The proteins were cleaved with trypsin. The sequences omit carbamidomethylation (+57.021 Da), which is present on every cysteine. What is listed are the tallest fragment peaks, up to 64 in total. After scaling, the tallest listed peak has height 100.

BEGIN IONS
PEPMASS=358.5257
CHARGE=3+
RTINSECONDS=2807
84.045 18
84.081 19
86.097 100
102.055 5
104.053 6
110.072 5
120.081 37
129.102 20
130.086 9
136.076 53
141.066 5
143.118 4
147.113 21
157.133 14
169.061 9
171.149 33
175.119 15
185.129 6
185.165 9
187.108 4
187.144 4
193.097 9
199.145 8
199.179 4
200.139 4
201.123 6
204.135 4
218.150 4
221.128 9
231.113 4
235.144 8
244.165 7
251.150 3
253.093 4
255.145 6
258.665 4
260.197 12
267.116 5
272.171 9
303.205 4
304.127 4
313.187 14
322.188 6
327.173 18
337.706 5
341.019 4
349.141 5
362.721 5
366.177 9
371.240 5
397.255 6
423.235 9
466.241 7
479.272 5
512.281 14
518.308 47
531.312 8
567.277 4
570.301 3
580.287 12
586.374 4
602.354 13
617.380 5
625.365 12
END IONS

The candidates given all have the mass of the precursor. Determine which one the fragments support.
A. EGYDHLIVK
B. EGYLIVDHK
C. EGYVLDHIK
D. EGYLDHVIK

EGYVLDHIK, labeled C. Totals of matched b and y ions: 2 for A, 2 for B, 7 for C and 3 for D.

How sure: almost certain
Identified fragments:
147.113  y1
260.197  y2
397.255  y3
512.281  y4
625.365  y5
313.187  y5^2
362.721  y6^2
129.102  y1-H2O
130.086  y1-NH3
169.061  b2-H2O
102.055  a1
366.177  int. LDH
84.045  E-H2O immonium
84.081  K-NH3 immonium
86.097  L/I immonium
110.072  H immonium
136.076  Y immonium